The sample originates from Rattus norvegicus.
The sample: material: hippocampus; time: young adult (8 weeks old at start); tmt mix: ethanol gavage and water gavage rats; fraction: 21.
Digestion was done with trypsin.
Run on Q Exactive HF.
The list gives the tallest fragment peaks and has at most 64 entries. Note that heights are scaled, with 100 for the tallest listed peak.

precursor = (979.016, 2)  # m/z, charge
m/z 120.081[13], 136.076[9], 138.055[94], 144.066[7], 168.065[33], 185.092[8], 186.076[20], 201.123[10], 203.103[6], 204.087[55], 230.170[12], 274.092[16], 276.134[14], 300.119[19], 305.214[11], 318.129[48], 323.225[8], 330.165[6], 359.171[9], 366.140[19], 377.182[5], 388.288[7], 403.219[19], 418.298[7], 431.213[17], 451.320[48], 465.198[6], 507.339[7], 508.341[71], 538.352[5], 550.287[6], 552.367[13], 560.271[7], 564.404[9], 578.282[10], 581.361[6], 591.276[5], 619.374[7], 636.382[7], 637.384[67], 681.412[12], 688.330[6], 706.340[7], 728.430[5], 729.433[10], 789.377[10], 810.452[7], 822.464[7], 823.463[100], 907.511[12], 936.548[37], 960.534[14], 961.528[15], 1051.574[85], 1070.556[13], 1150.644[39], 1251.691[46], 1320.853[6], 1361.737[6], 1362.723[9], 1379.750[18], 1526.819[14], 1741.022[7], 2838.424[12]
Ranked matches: {"TTDIFQTVDLWEGK(+304.21)": "99%"}
Modified residues: a TMTpro tag on K14; Observed mass: 1956.017 Da; Order not fixed by the main ion series: none
Matched peaks:
451.320  y1
508.341  y2
637.384  y3
823.463  y4
936.548  y5
1051.574  y6
1150.644  y7
1251.691  y8
1379.750  y9
1526.819  y10
203.103  b2
318.129  b3
431.213  b4
578.282  b5
706.340  b6
619.374  y3-H2O
1361.737  y9-H2O
1362.723  y9-NH3
185.092  b2-H2O
300.119  b3-H2O
560.271  b5-H2O
688.330  b6-H2O
789.377  b7-H2O
403.219  a4
550.287  a5
201.123  int. TV
276.134  int. FQ
330.165  int. TDI
359.171  int. FQT-H2O
377.182  int. FQT
120.081  F immonium
305.214  whole tag